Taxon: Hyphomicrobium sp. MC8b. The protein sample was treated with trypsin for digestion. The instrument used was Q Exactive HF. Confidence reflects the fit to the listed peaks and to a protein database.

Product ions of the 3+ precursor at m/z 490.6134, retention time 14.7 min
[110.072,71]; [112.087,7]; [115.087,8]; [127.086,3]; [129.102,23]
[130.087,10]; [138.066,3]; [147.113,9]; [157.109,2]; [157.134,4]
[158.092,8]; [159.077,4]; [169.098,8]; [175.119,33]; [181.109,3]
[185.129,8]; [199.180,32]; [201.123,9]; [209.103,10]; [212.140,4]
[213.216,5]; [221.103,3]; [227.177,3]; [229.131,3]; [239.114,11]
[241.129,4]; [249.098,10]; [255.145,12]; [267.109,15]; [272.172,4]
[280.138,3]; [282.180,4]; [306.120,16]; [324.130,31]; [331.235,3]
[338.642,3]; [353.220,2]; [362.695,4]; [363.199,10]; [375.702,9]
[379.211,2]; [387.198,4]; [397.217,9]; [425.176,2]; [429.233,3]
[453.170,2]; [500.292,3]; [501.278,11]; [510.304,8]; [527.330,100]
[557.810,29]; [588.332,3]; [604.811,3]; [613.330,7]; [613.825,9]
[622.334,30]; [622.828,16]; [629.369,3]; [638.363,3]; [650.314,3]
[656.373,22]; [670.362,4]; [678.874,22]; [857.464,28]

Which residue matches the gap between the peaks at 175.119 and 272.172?
The interval measures 97.053 and matches proline (P), residue mass 97.053.

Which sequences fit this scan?
LIETRPMKGTAPR (confidence 0.99)

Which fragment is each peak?
| m/z | ion |
|---|---|
| 112.087 | immonium R-NH3 |
| 157.109 | y(1)-H2O |
| 158.092 | y(1)-NH3 |
| 175.119 | y(1) |
| 199.180 | a(2) |
| 227.177 | b(2) |
| 255.145 | y(2)-NH3 |
| 272.172 | y(2) |
| 387.198 | int ETR |
| 429.233 | y(8)^2 |
| 501.278 | y(5) |
| 557.810 | y(10)^2 |
| 613.330 | y(11)-H2O^2 |
| 613.825 | y(11)-NH3^2 |
| 622.334 | y(11)^2 |
| 629.369 | y(6) |
| 670.362 | y(12)-NH3^2 |
| 678.874 | y(12)^2 |
| 857.464 | y(8) |

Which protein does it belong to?
Probable branched-chain-amino-acid aminotransferase (SAMN04488557_2902, A0A1I7NQQ0, Hyphomicrobium facile), residues 228 to 240.

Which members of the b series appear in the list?
b2.

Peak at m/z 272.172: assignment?
The peak at m/z 272.172 is y(2): the last 2 residues (PR), charge 1+.

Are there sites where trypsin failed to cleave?
Total missed: 1 (after K8).